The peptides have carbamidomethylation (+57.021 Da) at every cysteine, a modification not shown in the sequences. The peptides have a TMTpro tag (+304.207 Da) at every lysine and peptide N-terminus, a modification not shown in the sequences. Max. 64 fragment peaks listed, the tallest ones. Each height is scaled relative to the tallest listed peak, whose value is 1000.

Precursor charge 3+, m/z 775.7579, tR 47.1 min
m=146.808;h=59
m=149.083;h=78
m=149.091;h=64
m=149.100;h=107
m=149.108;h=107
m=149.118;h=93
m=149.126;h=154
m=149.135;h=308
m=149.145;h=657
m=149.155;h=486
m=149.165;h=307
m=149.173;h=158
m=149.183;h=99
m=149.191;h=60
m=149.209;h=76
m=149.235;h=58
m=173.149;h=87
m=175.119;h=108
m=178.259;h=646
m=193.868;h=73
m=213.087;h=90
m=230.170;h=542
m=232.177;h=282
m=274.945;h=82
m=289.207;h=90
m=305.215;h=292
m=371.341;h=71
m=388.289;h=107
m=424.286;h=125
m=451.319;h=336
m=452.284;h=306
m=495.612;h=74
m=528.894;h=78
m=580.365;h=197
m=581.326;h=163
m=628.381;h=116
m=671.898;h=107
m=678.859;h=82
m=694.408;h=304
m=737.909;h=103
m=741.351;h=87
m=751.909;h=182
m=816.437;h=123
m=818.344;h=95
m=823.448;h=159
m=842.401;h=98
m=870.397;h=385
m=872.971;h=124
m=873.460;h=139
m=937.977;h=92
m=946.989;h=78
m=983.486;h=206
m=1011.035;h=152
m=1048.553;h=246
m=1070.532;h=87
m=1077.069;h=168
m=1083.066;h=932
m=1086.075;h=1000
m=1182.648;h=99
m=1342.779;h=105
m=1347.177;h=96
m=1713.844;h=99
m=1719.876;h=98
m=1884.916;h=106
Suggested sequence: FECEISKENEK (99%)
PTMs: only the fixed ones; Calculated mass: 2324.2504 Da; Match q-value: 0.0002; Source protein: Titin (Ttn, A2ASS6); Residues: 14182-14192; Organism: Mus musculus; Residues whose order the peaks leave open: none
Matched peaks:
m/z 870.397: b4
m/z 451.319: y1
m/z 452.284: b1
m/z 694.408: y3
m/z 305.215: whole tag
m/z 983.486: b5
m/z 580.365: y2
m/z 751.909: b7++
m/z 581.326: b2
m/z 823.448: y4
m/z 873.460: b9++
m/z 424.286: a1
m/z 872.971: y9++
m/z 816.437: b8++
m/z 628.381: y5++
m/z 671.898: y6++
m/z 1342.779: y6
m/z 842.401: a4
m/z 937.977: b10++
m/z 741.351: b3
m/z 1070.532: b6

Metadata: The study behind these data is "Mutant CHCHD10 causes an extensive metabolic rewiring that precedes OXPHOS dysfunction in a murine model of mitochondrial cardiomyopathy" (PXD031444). Biological source: Mus musculus. Recorded for this sample: material: heart. Proteins were proteolysed with trypsin. Spectra from Orbitrap Fusion Lumos, fragmentation method HCD.